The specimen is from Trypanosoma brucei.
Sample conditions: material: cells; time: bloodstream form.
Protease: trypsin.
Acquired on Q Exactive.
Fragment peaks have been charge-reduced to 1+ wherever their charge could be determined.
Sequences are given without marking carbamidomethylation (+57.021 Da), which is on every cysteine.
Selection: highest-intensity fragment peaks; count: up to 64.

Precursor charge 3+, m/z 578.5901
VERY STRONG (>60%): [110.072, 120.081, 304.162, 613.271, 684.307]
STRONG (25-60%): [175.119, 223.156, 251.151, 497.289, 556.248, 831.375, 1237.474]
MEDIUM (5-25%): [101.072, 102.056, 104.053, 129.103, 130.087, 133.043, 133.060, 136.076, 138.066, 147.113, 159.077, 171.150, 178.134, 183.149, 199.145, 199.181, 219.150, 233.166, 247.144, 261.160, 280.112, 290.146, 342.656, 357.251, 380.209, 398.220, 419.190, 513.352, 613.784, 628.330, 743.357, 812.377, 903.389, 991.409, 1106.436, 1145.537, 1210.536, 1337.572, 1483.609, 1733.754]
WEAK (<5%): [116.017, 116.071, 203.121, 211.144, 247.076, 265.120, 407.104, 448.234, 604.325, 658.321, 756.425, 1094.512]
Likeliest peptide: HLFVMDCFAGHDER (99%)
Modifications: only the fixed ones
Molecular formula: C75H108N22O22S2
Theoretical neutral mass: 1732.7450 Da
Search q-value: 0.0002
Protein match: Phosphoenolpyruvate carboxykinase (ATP), glycosomal (P13735)
Organism: Trypanosoma brucei
Measured neutral mass: 1732.748 Da
Peak identities:
immonium E: 102.056
immonium M: 104.053
immonium H: 110.072
immonium F: 120.081
immonium C(cam): 133.043
y1: 175.119
internal FV-CO: 219.150
a2: 223.156
internal LF-CO: 233.166
internal MD: 247.076
internal FV: 247.144
b2: 251.151
internal LF: 261.160
y2: 304.162
y6^2: 342.656
b3-H2O: 380.209
b3: 398.220
internal MDC: 407.104
y3: 419.190
b4: 497.289
y4: 556.248
y5: 613.271
b5: 628.330
y6: 684.307
b6: 743.357
y7: 831.375
b7: 903.389
y8: 991.409
y9: 1106.436
y10: 1237.474
y12: 1483.609
parent: 1733.754